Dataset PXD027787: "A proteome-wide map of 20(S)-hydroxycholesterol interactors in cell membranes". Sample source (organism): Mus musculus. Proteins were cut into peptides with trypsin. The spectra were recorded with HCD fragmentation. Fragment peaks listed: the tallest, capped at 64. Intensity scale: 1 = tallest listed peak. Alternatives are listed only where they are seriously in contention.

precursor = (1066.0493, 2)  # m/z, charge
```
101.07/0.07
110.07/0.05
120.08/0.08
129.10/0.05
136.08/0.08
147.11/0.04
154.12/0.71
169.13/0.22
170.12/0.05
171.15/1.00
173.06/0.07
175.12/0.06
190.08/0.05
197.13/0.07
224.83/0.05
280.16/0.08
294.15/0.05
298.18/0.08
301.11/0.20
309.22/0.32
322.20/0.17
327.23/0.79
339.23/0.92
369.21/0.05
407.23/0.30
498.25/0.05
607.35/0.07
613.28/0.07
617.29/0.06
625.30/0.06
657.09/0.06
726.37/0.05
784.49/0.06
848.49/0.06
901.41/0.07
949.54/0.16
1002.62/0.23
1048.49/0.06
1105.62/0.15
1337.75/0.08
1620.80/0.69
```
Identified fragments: 147.11 (y1), 294.15 (y2), 407.23 (y3), 607.35 (y5), 848.49 (y8), 949.54 (y9), 1105.62 (y11), 173.06 (b2), 301.11 (b3), 129.10 (y1-18), 784.49 (y8-64), 101.07 (imm. Q)
ID: DGQPVTAEDLGVTGALTVLM[Oxidation]K
Match confidence: 90%
Calculated monoisotopic mass: 2130.0878 Da; Precursor error: -1.8 ppm; Explained intensity: 17%; Bonds covered: 9 of 20; Protein match: Monofunctional C1-tetrahydrofolate synthase, mitochondrial (Mthfd1l, Q3V3R1); Position in protein: 638-658; Protein's organism: Mus musculus; Precursor neutral mass: 2130.084 Da; Residues the ladder does not order: D1-G2, P4-L10, G11-V12, G14-L16, T17-V18